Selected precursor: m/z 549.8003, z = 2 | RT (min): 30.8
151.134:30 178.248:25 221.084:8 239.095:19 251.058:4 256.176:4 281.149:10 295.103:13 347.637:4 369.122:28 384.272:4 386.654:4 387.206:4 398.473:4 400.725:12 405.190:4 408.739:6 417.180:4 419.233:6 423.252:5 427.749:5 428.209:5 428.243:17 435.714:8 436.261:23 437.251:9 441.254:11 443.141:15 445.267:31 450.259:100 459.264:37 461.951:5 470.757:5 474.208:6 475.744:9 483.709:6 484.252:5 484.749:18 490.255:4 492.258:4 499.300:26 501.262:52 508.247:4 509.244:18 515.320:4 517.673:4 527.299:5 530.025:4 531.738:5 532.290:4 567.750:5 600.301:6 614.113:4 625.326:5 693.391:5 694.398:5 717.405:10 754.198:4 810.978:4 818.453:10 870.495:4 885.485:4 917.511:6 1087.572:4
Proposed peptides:
- RVKDFATVY, 0.99
Modifications: none
Calculated mass: 1097.5869 Da
Share of listed intensity explained: 31%
Neutral mass: 1097.586 Da
Order not fixed by the main ion series: R1-V2, F5-A6
Identified fragments:
* 256.176 = b2
* 281.149 = y2
* 384.272 = b3
* 400.725 = b7-H2O++
* 450.259 = b8-H2O++
* 459.264 = b8++
* 499.300 = b4
* 600.301 = y5
* 717.405 = b6
* 818.453 = b7
* 917.511 = b8

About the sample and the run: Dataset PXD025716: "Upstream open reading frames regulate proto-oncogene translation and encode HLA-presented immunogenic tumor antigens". The sample originates from Homo sapiens. Sample conditions: material: CD34-enriched hematopoietic progenitor cells from mobilized blood; clinical group: benign (no hematological malignancy); extract: HLA class I peptides (W6/32 immunoaffinity); method: nano-LC-MS/MS, Orbitrap Fusion Lumos, CID, positive. The peptides were analyzed without enzymatic digestion. Precursors were fragmented using CID.